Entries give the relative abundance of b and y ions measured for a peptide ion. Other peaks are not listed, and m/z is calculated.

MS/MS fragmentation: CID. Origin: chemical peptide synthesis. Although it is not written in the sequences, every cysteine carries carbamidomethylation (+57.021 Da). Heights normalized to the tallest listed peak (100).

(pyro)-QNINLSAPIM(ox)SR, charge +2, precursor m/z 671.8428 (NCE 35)
262.151=2% y2
339.166=1% b3
409.186=4% y3
453.209=10% b4
502.763=3% y9²⁺
522.270=2% y4
559.305=2% y10²⁺
566.293=81% b5
619.323=100% y5
653.325=25% b6
690.360=29% y6
724.362=15% b7
777.392=57% y7
890.476=4% y8
934.499=2% b9
1004.519=2% y9
1081.535=2% b10

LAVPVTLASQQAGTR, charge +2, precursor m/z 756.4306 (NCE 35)
284.197=9% b3
333.188=27% y3
381.250=9% b4
480.318=14% b5
532.284=27% y5
581.366=9% b6
660.342=27% y6
664.370=45% y13²⁺
694.450=27% b7
747.374=73% y7
765.487=18% b8
818.411=100% y8
852.519=9% b9
931.496=36% y9
980.578=14% b10
1032.543=59% y10
1108.636=18% b11
1131.612=5% y11
1179.673=23% b12
1228.664=100% y12
1236.695=5% b13

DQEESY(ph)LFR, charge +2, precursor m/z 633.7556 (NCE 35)
244.093=49% b2
322.187=38% y2
373.135=31% b3
383.170=4% y5²⁺
435.271=27% y3
447.691=1% y6²⁺
502.178=27% b4
512.213=6% y7²⁺
576.242=12% y8²⁺
589.210=19% b5
678.301=33% y4
765.333=95% y5
832.240=6% b6
894.376=47% y6
945.324=18% b7
1023.418=100% y7
1092.392=18% b8

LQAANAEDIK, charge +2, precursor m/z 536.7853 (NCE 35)
242.150=28% b2
260.197=7% y2
313.187=9% b3
375.224=3% y3
384.224=2% b4
480.243=5% y9²⁺
498.267=1% b5
504.266=5% y4
575.304=4% y5
689.346=10% y6
760.384=20% y7
813.374=10% b8
831.421=100% y8
926.458=2% b9

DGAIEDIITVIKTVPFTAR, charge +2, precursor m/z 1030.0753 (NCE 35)
347.204=4% y3
357.177=20% b4
486.219=11% b5
494.272=11% y4
516.814=9% y9²⁺
566.348=7% y10²⁺
591.325=78% y5
601.246=30% b6
616.872=20% y11²⁺
673.414=24% y12²⁺
685.382=7% b13²⁺
690.393=59% y6
714.330=39% b7
729.956=33% y13²⁺
734.917=11% b14²⁺
783.443=24% b15²⁺
787.469=39% y14²⁺
791.441=96% y7
827.415=20% b8
851.991=15% y15²⁺
907.501=17% b17²⁺
919.536=100% y8
928.462=22% b9
943.019=17% b18²⁺
944.051=67% y17²⁺
972.562=76% y18²⁺
1032.620=4% y9
1131.688=35% y10
1140.615=17% b11
1232.736=72% y11
1268.710=9% b12
1345.820=59% y12
1369.757=24% b13
1458.904=15% y13
1468.826=9% b14
1573.931=11% y14
1702.974=9% y15
1712.947=4% b16
1816.058=15% y16
1885.032=4% b18

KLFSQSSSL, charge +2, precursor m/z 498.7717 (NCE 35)
219.134=43% y2
242.186=14% b2
306.166=12% y3
389.255=71% b3
393.198=45% y4
433.224=26% b8²⁺
476.287=48% b4
521.257=17% y5
604.345=71% b5
608.289=67% y6
691.377=33% b6
755.357=29% y7
778.409=76% b7
865.441=100% b8

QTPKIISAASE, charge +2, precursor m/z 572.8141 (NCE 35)
230.114=29% b2
235.092=64% y2
306.130=21% y3
377.167=7% y4
455.771=14% b9²⁺
458.261=21% y9²⁺
464.199=71% y5
499.287=29% b10²⁺
508.785=7% y10²⁺
681.429=43% b6
768.461=14% b7
839.499=14% b8
910.536=57% b9
915.515=100% y9
997.568=7% b10

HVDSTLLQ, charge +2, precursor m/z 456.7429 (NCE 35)
147.076=26% y1
260.160=26% y2
373.245=2% y3
383.708=15% b7²⁺
439.194=3% b4
540.241=2% b5
653.325=37% b6
766.409=100% b7

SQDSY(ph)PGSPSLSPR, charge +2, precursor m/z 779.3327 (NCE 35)
272.172=2% y2
331.125=8% b3
359.204=6% y3
418.157=2% b4
472.288=1% y4
559.320=1% y5
656.373=27% y6
661.187=23% b5
671.787=3% y12²⁺
743.405=3% y7
897.479=100% y9
902.293=9% b8
1140.509=6% y10
1199.462=4% b11
1227.541=6% y11
1286.494=2% b12
1342.568=6% y12